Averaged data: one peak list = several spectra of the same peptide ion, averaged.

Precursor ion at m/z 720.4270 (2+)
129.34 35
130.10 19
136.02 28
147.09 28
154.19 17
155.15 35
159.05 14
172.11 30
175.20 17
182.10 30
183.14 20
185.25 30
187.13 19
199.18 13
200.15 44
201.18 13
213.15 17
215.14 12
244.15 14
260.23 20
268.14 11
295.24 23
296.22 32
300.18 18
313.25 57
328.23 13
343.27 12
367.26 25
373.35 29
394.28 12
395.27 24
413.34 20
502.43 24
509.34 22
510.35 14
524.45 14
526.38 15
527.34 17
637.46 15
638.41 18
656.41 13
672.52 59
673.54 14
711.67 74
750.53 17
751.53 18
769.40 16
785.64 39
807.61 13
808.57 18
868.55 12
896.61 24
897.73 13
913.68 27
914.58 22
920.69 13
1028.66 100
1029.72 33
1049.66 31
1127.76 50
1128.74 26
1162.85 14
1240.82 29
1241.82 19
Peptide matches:
1. QALVDQLGLELIK	firm, 99%
PTMs: none
Calculated mass: 1438.8395 Da
What each peak is:
129.34 35 n/a
130.10 19 n/a
136.02 28 n/a
147.09 28 y1
154.19 17 n/a
155.15 35 n/a
159.05 14 n/a
172.11 30 a2
175.20 17 n/a
182.10 30 b2-H2O
183.14 20 n/a
185.25 30 n/a
187.13 19 n/a
199.18 13 n/a
200.15 44 b2
201.18 13 n/a
213.15 17 n/a
215.14 12 n/a
244.15 14 n/a
260.23 20 y2
268.14 11 n/a
295.24 23 b3-H2O
296.22 32 b3-NH3
300.18 18 n/a
313.25 57 b3
328.23 13 n/a
343.27 12 n/a
367.26 25 n/a
373.35 29 y3
394.28 12 b4-H2O
395.27 24 b4-NH3
413.34 20 n/a
502.43 24 y4
509.34 22 b5-H2O
510.35 14 n/a
524.45 14 n/a
526.38 15 n/a
527.34 17 b5
637.46 15 b6-H2O
638.41 18 b6-NH3
656.41 13 y12^2+
672.52 59 y6
673.54 14 y6 13C
711.67 74 p-H2O^2+
750.53 17 b7-H2O
751.53 18 b7-NH3
769.40 16 n/a
785.64 39 y7
807.61 13 n/a
808.57 18 b8-NH3
868.55 12 n/a
896.61 24 y8-NH3
897.73 13 y8-NH3 13C
913.68 27 y8
914.58 22 n/a
920.69 13 n/a
1028.66 100 y9
1029.72 33 y9 13C
1049.66 31 b10-H2O
1127.76 50 y10
1128.74 26 y10 13C
1162.85 14 n/a
1240.82 29 y11
1241.82 19 y11 13C

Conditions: Sample species: Zea mays. Fragmentation by HCD. The fragment scans are low resolution (about ±0.5 m/z).